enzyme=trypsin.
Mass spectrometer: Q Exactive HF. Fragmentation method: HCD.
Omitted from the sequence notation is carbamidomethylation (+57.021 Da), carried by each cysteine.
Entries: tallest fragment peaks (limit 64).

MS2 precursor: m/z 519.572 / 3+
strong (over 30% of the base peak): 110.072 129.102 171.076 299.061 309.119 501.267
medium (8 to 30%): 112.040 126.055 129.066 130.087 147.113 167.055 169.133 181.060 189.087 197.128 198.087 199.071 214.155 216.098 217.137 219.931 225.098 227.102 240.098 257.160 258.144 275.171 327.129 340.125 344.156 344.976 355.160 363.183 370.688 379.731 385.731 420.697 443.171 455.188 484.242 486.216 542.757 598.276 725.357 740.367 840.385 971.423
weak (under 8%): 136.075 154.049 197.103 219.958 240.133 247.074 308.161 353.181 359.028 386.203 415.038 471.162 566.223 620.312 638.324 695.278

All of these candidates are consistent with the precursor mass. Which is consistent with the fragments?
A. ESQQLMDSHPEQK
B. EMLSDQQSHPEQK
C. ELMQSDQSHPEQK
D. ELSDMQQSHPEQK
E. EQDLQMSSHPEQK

A
b and y ions that find a matching peak: 11 for A, 6 for B, 6 for C, 6 for D and 7 for E.

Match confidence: firm, 99%
Ions assigned:
imm(H) 110.07
y1-H2O 129.10
y1-NH3 130.09
y1 147.11
a2 189.09
internal SH-CO 197.10
internal SQ-H2O 198.09
b2-H2O 199.07
internal SQ 216.10
internal SH 225.10
internal PE 227.10
internal MD 247.07
y2-H2O 257.16
y2-NH3 258.14
y2 275.17
b3-H2O 327.13
internal DSH 340.13
internal SQQ 344.16
internal PEQ 355.16
y6^2 363.18
y3-H2O 386.20
y7^2 420.70
b4-H2O 455.19
internal MDSH 471.16
y4-NH3 484.24
y8^2 486.22
y4 501.27
y9^2 542.76
y10-NH3^2 598.28
y5-H2O 620.31
y5 638.32
y6 725.36
y7 840.39
y8 971.42